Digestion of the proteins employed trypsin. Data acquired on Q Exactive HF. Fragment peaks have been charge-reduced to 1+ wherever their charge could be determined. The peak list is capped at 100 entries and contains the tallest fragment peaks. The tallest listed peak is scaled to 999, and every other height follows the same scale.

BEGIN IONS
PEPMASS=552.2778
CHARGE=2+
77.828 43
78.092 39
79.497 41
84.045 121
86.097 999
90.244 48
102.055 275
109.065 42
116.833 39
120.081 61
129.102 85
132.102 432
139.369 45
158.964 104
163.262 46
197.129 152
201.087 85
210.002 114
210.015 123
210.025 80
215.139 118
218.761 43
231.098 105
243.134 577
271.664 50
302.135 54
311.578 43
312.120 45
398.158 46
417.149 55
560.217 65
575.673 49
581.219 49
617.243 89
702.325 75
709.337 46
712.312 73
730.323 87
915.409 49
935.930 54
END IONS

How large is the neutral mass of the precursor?
Result 1102.541 Da; calc: (m/z − 1.00728) × 2.

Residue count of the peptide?
The peptide is 10 residues long.

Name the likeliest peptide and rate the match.
1. TEAEEGILEL	0.99

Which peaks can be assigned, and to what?
y1 132.102
b2 231.098
b3 302.135
b5 560.217
b6 617.243
b7 730.323
y2-H2O 243.134
b7-H2O 712.312
int(EA) 201.087
imm E-H2O 84.045
imm L/I 86.097
imm E 102.055

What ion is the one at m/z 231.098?
Peak m/z 231.098 -> b2: the first 2 residues (TE), charge 1+.

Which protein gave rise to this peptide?
Putative SAM-dependent methyltransferase (NVIE_019750, A0A060HRS8), residues 824 to 833.

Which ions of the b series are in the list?
b2, b3, b5, b6 and b7.